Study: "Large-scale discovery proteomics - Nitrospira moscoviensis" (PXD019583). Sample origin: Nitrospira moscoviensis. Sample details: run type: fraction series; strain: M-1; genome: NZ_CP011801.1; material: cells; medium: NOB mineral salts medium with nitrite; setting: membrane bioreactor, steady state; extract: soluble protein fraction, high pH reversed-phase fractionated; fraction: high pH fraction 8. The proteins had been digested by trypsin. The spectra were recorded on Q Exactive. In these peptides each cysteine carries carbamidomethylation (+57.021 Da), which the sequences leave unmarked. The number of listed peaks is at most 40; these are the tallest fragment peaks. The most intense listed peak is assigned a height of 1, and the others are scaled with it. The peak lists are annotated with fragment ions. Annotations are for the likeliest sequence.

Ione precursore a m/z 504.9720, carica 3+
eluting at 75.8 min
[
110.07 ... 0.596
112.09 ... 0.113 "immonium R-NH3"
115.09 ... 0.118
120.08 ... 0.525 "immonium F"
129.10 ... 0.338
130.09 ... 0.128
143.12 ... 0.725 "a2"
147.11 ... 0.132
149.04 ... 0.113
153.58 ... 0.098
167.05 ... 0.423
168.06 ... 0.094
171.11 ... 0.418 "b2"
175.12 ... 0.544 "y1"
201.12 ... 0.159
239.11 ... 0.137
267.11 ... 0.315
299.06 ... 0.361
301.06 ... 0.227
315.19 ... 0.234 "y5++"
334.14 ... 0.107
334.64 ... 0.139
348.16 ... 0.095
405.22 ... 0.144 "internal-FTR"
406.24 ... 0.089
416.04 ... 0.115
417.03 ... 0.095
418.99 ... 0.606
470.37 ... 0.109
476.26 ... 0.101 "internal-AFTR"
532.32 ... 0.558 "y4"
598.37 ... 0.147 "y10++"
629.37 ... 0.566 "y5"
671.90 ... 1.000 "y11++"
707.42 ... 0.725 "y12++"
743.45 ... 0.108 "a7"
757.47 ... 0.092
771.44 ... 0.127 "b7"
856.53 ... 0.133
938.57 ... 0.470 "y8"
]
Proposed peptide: VAFTRPVLPPFLR [99%]
PTMs: none
Formula: C74H117N19O15
Monoisotopic mass: 1511.8977 Da
Explained intensity: 57%
Cleavages seen: 8 of 12
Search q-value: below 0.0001
Protein: Putative Amylo-alpha-1,6-glucosidase (NITMOv2_2514, A0A0K2GEB6)
Protein positions: 668-680
Organism: Nitrospira moscoviensis
Precursor neutral mass: 1511.894 Da
Order not shown by the fragments: T4-R5, P6-V7, P10-L12